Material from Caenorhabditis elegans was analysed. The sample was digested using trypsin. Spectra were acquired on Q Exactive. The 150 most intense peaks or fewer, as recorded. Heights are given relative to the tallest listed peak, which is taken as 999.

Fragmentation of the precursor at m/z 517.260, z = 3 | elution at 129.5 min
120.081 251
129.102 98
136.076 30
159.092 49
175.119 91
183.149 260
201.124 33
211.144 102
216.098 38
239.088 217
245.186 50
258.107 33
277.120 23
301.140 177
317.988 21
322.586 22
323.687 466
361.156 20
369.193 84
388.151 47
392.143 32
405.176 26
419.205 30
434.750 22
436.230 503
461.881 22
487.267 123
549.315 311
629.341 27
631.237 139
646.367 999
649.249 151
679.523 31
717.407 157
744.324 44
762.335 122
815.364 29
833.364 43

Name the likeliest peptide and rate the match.
* QEFEDLAAPIFNR (prob. 99%)

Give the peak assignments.
175.119  y1
436.230  y3
549.315  y4
646.367  y5
323.687  y5++
717.407  y6
258.107  b2
405.176  b3
649.249  b5
762.335  b6
833.364  b7
419.205  y3-NH3
629.341  y5-NH3
388.151  b3-NH3
631.237  b5-H2O
744.324  b6-H2O
815.364  b7-H2O
183.149  internal PI-CO
211.144  internal PI
277.120  internal EF
392.143  internal FED
120.081  imm. F

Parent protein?
Heat shock protein 110 (hsp-110, Q05036), residues 306 to 318.